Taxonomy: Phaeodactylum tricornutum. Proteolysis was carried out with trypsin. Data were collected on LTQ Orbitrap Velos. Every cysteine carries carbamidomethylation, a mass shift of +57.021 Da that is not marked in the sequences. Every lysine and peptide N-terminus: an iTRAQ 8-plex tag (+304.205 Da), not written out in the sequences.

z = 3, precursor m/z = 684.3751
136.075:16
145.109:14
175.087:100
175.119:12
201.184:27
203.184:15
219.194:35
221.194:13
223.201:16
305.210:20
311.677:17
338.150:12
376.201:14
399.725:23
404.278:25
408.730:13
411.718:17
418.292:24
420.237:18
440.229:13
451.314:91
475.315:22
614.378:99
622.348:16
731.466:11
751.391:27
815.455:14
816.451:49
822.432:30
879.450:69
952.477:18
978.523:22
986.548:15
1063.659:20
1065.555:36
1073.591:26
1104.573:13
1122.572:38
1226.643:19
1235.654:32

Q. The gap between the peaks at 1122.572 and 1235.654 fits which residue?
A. A gap of 113.082 fits leucine or isoleucine (L/I), residue mass 113.084.

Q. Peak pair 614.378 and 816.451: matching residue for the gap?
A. A residue mass of 202.074, that of tryptophan (W) with oxidation, matches the observed gap of 202.073.

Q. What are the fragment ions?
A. 451.314 y1, 614.378 y2, 816.451 y3, 408.730 y3^2, 986.548 y5, 1073.591 y6, 404.278 b1, 475.315 b2, 622.348 b3, 751.391 b4, 822.432 b5, 879.450 b6, 978.523 b7, 1065.555 b8, 1122.572 b9, 1235.654 b10, 815.455 b6-CH4SO, 1104.573 b9-H2O, 136.075 imm Y, 305.210 cleaved tag

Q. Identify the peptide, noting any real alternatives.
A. VAM[Oxidation]EAGVSGLW[Oxidation]YK
Assignment confidence: strong, 90%
Runners-up: none

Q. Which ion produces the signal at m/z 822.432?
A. The signal at m/z 822.432 corresponds to b5, namely the first 5 residues (VAMEA), charge 1+.